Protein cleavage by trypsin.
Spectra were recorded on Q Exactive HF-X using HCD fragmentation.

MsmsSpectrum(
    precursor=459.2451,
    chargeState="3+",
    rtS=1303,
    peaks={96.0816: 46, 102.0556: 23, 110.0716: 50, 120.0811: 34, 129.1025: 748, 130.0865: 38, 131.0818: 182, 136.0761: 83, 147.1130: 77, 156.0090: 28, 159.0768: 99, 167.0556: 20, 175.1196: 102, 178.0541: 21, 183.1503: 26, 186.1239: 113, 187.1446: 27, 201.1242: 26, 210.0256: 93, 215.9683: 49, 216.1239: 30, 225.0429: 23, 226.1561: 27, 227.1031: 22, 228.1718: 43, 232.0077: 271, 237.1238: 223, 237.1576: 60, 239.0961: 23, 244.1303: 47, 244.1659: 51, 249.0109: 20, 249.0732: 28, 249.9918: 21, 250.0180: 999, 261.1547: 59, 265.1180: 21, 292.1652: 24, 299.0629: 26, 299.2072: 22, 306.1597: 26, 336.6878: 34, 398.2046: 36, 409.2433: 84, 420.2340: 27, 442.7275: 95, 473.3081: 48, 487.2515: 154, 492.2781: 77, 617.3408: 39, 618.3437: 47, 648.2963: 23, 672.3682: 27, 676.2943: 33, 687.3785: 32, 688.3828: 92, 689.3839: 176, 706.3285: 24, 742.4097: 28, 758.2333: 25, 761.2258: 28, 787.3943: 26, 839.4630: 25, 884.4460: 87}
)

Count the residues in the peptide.
Residues: 12.

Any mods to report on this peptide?
No modifications to list.

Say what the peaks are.
147.1130 -> y1 +K | 261.1547 -> y2 +N | 131.0818 -> y2++ | 487.2515 -> y4 +PE | 244.1303 -> y4++ | 672.3682 -> y6 +GK | 336.6878 -> y6++ | 787.3943 -> y7 +D | 884.4460 -> y8 +P | 442.7275 -> y8++ | 265.1180 -> b2 +TY | 492.2781 -> b4 +KV | 129.1025 -> y1-H2O | 130.0865 -> y1-NH3 | 237.1238 -> a2 | 398.2046 -> internal PDGK | 102.0556 -> imm. E | 136.0761 -> imm. Y

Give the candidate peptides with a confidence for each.
- TYKVPDGKPENK [0.99]

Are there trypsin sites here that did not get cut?
The chain stayed uncut after K3, which makes 1.